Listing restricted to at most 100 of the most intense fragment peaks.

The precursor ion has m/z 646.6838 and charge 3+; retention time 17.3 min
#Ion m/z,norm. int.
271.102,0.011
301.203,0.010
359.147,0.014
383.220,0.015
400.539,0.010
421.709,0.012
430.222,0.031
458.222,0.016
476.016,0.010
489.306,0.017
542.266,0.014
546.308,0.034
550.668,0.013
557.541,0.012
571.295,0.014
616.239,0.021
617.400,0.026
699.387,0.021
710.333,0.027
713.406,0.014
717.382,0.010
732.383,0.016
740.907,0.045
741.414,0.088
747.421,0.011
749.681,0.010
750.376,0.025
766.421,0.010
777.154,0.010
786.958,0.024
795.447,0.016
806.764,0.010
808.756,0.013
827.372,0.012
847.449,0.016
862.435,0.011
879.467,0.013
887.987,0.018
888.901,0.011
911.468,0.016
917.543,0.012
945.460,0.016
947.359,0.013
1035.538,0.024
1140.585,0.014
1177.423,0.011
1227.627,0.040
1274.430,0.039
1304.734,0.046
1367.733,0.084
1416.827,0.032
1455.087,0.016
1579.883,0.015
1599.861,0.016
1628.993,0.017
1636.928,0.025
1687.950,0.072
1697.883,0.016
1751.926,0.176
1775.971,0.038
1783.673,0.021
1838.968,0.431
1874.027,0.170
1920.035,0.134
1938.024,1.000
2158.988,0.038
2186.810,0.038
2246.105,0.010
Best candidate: VSDGVIKVFNDM(ox)KVRKS (confident)
Formula: C84H144N24O26S | Monoisotopic mass: 1937.0404 Da | Intensity explained: 65% | Backbone bonds with an ion: 11 of 16 | Observed mass: 1937.030 Da
Annotated peaks:
359.147,b4
430.222,a5
458.222,b5
489.306,y4
546.308,y14^3+
571.295,b6
617.400,y5
699.387,b7
732.383,y12-NH3^2+
740.907,y12^2+
747.421,y6-NH3
862.435,y7-NH3
879.467,y7
911.468,y16-NH3^2+
1140.585,y9
1367.733,y11
1416.827,y12-CH4SO
1579.883,y13
1636.928,y14
1687.950,y15-CH4SO
1751.926,y15
1838.968,y16
1938.024,prec

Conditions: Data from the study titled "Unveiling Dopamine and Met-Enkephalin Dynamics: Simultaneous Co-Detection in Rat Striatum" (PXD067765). Sample: Rattus norvegicus. Fast-scan cyclic voltammetry at carbon microelectrodes was used to co-detect dopamine and met-enkephalin release in rat striatal slices under electrical stimulation of varying parameters. Peptides released from slices were captured on C18 microbeads and analysed by mass spectrometry to validate the enkephalin signals. Conditions of this sample: material: striatal slice releasate; extract: C18 microbead capture. Keep in mind that nobody digested this sample with a protease before measuring it. Measurements were performed with timsTOF Pro 2 as the instrument.